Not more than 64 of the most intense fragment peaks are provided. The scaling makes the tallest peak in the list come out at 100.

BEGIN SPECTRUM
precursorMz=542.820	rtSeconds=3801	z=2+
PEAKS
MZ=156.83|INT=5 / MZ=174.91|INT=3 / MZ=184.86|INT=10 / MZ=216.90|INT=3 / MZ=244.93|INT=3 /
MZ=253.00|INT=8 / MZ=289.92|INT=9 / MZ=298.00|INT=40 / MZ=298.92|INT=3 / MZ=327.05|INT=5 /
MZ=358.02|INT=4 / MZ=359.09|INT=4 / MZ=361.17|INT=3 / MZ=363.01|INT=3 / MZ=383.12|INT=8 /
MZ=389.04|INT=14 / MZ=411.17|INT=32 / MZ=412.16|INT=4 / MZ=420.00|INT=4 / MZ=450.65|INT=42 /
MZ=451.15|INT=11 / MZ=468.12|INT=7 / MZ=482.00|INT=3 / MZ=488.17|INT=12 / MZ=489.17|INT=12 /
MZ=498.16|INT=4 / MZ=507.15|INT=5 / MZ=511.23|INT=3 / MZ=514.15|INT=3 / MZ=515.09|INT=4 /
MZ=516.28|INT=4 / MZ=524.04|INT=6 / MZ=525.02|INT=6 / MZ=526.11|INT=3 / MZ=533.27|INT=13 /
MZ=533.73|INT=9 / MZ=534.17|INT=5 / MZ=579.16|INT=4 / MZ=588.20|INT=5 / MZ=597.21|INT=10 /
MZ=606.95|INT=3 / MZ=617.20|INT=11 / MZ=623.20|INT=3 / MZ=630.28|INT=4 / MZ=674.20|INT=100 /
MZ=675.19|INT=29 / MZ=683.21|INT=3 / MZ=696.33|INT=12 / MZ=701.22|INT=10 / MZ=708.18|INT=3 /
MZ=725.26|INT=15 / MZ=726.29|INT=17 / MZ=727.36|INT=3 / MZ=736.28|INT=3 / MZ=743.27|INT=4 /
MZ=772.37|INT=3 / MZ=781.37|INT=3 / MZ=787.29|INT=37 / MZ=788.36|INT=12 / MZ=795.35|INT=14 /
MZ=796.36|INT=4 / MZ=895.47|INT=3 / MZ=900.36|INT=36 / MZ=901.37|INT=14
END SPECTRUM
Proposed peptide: AILLGEVVDR, probability 99%
Monoisotopic mass: 1083.6288 Da | Bonds covered: 9 of 9 | Neutral mass: 1083.625 Da
Peak identities:
174.91 y1
184.86 b2
289.92 y2
298.00 b3
383.12 a4
389.04 y3
411.17 b4
412.16 b4 M+1
450.65 y8^2+
468.12 b5
488.17 y4
507.15 y9^2+
533.73 prec-18^2+
579.16 b6-18
597.21 b6
617.20 y5
674.20 y6
675.19 y6 M+1
696.33 b7
787.29 y7
788.36 y7 M+1
795.35 b8
796.36 b8 M+1
900.36 y8
901.37 y8 M+1

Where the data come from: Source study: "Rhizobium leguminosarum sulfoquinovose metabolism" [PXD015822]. The sample analysed here came from Rhizobium cf. leguminosarum. Experimental condition: material: whole cell lysate; treatment: sulfoquinovose. The proteins underwent trypsin digestion. Precursors were fragmented using CID; instrument: LTQ Orbitrap Elite. Expect fragment mass errors of up to 0.5 m/z.